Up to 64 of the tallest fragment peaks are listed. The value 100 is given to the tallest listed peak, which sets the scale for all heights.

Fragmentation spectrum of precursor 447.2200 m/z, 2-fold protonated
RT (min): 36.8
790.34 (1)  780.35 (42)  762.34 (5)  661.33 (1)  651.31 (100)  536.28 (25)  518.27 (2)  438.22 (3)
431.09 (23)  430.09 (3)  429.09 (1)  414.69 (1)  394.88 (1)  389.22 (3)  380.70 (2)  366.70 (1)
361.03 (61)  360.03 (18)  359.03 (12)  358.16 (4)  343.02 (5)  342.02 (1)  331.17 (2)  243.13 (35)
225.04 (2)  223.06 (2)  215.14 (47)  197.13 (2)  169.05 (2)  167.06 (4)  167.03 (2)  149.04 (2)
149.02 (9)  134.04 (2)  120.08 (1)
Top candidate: LEDFRVD
Assignment confidence: 0.90
Next best: none found
Modifications: none; Mass error: -4.0 ppm; Intensity explained: 64%; Precursor neutral mass: 892.425 Da
What each peak is: immonium F at 120.08; y1 at 134.04; a2 at 215.14; b2 at 243.13; b5++ at 331.17; b3 at 358.16; b6++ at 380.70; y3 at 389.22; p-H2O++ at 438.22; y4-H2O at 518.27; y4 at 536.28; y5 at 651.31; b5 at 661.33; y6-H2O at 762.34; y6 at 780.35

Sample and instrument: Source organism: Homo sapiens. The method of fragmentation was HCD.